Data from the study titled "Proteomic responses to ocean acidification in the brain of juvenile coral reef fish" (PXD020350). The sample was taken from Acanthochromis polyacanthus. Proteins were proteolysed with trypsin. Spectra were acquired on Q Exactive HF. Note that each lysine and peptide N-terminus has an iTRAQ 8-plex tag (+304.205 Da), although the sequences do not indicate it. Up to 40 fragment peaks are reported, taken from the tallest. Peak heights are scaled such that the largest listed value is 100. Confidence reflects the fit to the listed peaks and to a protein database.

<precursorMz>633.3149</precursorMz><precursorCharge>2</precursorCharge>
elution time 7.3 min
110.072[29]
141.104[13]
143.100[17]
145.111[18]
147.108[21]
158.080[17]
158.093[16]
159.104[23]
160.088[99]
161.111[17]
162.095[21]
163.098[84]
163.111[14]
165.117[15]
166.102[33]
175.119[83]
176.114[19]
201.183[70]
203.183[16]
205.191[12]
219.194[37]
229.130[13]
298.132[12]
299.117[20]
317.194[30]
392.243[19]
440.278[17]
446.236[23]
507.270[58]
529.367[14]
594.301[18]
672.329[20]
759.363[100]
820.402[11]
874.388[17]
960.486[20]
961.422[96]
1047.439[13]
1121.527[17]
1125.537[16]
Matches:
1) SDSPEEAAR (0.99)
Mods: only the fixed ones
Intensity explained: 34%
Taxon: Acanthochromis polyacanthus
Residues the ladder does not order: P4-E5
Peaks accounted for:
175.119: y1 +R
317.194: y3 +AA
446.236: y4 +E
672.329: y6 +PE
759.363: y7 +S
874.388: y8 +D
392.243: b1 +S
507.270: b2 +D
594.301: b3 +S
820.402: b5 +PE
158.093: y1-17
229.130: y2-17